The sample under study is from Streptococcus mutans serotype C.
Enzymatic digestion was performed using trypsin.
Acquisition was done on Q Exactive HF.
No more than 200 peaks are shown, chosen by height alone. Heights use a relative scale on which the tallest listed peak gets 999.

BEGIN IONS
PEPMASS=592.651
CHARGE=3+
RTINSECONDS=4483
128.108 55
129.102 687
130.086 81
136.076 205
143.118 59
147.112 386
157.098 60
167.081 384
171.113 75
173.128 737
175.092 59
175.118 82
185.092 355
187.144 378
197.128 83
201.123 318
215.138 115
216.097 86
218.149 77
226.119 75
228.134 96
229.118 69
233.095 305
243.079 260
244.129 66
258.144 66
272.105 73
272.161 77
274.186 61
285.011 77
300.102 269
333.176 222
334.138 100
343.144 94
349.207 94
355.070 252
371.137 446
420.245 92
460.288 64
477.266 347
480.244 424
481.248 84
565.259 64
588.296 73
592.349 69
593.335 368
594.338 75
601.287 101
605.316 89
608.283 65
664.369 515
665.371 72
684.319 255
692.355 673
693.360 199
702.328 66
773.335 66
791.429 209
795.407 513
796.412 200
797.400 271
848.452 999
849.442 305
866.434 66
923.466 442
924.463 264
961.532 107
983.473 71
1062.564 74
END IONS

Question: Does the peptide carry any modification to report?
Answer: No, none.

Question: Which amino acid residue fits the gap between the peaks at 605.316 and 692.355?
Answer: Subtraction gives 87.039, which matches the residue mass of serine (S) (87.032).

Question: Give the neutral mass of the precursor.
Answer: The m/z less the proton mass (1.00728), all multiplied by 3, is 1774.931 Da.

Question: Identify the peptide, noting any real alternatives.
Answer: ISDLDGLTIGVSQGATTK (secure, 99%)

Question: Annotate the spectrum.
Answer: [(147.112, "y1"), (349.207, "y3"), (420.245, "y4"), (477.266, "y5"), (605.316, "y6"), (692.355, "y7"), (791.429, "y8"), (848.452, "y9"), (961.532, "y10"), (1062.564, "y11"), (201.123, "b2"), (601.287, "b6"), (129.102, "y1-H2O"), (130.086, "y1-NH3"), (588.296, "y6-NH3"), (797.400, "b8-H2O"), (173.128, "a2"), (226.119, "GVS-H2O internal"), (244.129, "GVS internal"), (272.161, "GLT internal"), (693.360, "y7 M+1")]